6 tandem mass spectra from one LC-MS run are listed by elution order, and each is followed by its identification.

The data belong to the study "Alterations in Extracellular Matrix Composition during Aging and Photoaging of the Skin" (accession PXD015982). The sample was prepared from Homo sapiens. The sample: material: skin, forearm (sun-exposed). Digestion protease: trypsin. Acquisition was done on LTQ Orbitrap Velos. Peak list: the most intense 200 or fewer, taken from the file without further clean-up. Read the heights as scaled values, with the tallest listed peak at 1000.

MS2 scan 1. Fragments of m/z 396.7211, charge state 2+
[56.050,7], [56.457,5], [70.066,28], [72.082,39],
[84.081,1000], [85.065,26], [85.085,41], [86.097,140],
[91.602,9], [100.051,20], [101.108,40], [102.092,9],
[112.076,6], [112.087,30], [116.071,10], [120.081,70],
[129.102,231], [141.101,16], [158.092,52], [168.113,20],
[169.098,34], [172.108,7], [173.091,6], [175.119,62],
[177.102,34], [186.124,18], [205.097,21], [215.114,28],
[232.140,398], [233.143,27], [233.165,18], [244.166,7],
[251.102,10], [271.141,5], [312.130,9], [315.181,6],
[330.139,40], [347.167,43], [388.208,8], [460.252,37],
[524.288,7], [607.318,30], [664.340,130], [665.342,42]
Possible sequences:
- KGFIDGR | 99%
Matched peaks:
175.119,y1
232.140,y2
347.167,y3
460.252,y4
607.318,y5
664.340,y6
186.124,b2
158.092,y1-NH3
215.114,y2-NH3
330.139,y3-NH3
168.113,b2-H2O
169.098,b2-NH3
315.181,b3-H2O
101.108,a1
388.208,parent-NH3^2
177.102,internal-GF-CO
205.097,internal-GF
84.081,imm. K-NH3
86.097,imm. L/I
112.087,imm. R-NH3
120.081,imm. F
85.085,imm. K-NH3 M+1
233.143,y2 M+1
665.342,y6 M+1

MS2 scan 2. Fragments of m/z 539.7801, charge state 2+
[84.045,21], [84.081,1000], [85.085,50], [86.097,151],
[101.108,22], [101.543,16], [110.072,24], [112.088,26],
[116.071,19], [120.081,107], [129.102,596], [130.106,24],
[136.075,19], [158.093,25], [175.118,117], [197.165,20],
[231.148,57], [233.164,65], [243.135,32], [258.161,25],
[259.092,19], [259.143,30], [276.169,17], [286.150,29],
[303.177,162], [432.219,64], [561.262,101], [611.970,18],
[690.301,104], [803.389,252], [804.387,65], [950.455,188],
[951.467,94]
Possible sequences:
- KFLEEEQR | 99%
Matched peaks:
175.118,y1
303.177,y2
432.219,y3
561.262,y4
690.301,y5
803.389,y6
950.455,y7
276.169,b2
158.093,y1-NH3
286.150,y2-NH3
258.161,b2-H2O
259.143,b2-NH3
101.108,a1
243.135,internal-LE
259.092,internal-EE
84.045,imm. E-H2O
84.081,imm. K-NH3
86.097,imm. L/I
112.088,imm. R-NH3
120.081,imm. F
85.085,imm. K-NH3 M+1
804.387,y6 M+1
951.467,y7 M+1

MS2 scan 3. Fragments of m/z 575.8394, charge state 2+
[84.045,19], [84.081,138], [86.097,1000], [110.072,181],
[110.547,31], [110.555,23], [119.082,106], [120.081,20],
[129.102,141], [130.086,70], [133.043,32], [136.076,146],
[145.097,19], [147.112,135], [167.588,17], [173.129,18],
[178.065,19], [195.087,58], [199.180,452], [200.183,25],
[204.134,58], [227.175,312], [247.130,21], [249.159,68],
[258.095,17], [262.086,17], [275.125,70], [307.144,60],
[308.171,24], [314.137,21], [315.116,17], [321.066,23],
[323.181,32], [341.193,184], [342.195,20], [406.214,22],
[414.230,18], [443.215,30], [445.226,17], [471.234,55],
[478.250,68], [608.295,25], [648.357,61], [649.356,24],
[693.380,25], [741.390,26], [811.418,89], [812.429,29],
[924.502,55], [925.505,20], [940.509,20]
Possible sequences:
- LLLYGLHHGK | 99%
Matched peaks:
147.112,y1
204.134,y2
341.193,y3
478.250,y4
648.357,y6
811.418,y7
406.214,y7^2
924.502,y8
227.175,b2
129.102,y1-H2O
130.086,y1-NH3
323.181,y3-H2O
199.180,a2
195.087,internal-HG
247.130,internal-HH-CO
275.125,internal-HH
308.171,internal-GLH
471.234,internal-YGLH
84.081,imm. K-NH3
86.097,imm. L/I
110.072,imm. H
136.076,imm. Y
200.183,a2 M+1
342.195,y3 M+1
649.356,y6 M+1
925.505,y8 M+1

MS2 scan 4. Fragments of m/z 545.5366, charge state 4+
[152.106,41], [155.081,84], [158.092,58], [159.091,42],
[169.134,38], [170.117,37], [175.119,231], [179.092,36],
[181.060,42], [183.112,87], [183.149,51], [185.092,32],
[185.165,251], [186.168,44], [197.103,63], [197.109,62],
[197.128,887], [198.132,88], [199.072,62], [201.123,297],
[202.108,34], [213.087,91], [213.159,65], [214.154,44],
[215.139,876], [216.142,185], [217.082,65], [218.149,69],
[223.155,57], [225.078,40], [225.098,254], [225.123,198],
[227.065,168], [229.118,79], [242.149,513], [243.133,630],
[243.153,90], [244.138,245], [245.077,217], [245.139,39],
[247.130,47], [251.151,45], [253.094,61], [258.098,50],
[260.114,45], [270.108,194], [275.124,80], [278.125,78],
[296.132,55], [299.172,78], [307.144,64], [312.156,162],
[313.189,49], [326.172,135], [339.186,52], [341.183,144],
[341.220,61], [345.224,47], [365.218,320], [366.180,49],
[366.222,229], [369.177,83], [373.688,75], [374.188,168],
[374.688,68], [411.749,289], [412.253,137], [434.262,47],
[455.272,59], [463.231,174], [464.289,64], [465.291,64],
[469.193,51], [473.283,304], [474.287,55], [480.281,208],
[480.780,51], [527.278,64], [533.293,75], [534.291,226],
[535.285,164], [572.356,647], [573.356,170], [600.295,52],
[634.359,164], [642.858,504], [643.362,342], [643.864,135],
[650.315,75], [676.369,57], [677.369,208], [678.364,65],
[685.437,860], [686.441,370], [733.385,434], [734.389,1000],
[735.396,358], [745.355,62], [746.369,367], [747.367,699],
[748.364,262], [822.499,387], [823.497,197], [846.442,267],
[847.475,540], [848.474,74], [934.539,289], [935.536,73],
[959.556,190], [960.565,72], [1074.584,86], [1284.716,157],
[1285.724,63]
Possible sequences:
- ELEDLASHPLDHHLVQLGR | 99%
Matched peaks:
175.119,y1
345.224,y3
473.283,y4
572.356,y5
685.437,y6
822.499,y7
411.749,y7^2
959.556,y8
480.281,y8^2
1074.584,y9
1284.716,y11
642.858,y11^2
527.278,y14^3
243.133,b2
600.295,b5
158.092,y1-NH3
455.272,y4-H2O
634.359,y11-NH3^2
225.123,b2-H2O
469.193,b4-H2O
215.139,a2
299.172,internal-QLG
326.172,internal-PLD
341.220,internal-LVQ
366.180,internal-LDH
463.231,internal-HPLD
216.142,a2 M+1
244.138,b2 M+1
245.139,b2 M+2
412.253,y7^2 M+1
474.287,y4 M+1
480.780,y8^2 M+1
573.356,y5 M+1
643.362,y11^2 M+1
643.864,y11^2 M+2
686.441,y6 M+1
823.497,y7 M+1
960.565,y8 M+1
1285.724,y11 M+1

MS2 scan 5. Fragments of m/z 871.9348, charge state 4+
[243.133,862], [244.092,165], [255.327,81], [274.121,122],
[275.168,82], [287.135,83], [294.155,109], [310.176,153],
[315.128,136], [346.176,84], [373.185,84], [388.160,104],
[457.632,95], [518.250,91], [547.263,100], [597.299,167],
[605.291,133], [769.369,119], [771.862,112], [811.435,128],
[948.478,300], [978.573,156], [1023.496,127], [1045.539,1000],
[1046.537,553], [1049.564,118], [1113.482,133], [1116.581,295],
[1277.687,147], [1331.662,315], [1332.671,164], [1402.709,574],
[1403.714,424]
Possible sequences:
- IESSSASLANGHTLDLNC[Carbamidomethyl]LVASQAPHTITWYK | 90%
Matched peaks:
310.176,y2
597.299,y4
811.435,y6
948.478,y7
1045.539,y8
1116.581,y9
1331.662,y11
1402.709,y12
1023.496,y28^3
243.133,b2
274.121,internal-C[Carbamidomethyl]L
287.135,internal-ASQ
388.160,internal-LNC[Carbamidomethyl]
1046.537,y8 M+1
1332.671,y11 M+1
1403.714,y12 M+1

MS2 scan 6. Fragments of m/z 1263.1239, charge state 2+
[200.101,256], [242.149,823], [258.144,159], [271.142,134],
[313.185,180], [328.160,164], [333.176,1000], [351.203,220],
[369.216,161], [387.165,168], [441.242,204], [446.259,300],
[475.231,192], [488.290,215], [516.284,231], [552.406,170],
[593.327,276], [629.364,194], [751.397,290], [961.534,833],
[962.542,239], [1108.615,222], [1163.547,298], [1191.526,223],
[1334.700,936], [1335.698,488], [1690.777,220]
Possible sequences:
- IGAAQFSDTYHPEFPLGTFIGEK | 90%
Matched peaks:
333.176,y3
446.259,y4
593.327,y5
751.397,y7
961.534,y9
1108.615,y10
1334.700,y12
242.149,b3
313.185,b4
441.242,b5
1191.526,b11
258.144,y2-H2O
1163.547,a11
200.101,internal-AQ
328.160,internal-GAAQ
629.364,internal-PLGTFI
962.542,y9 M+1
1335.698,y12 M+1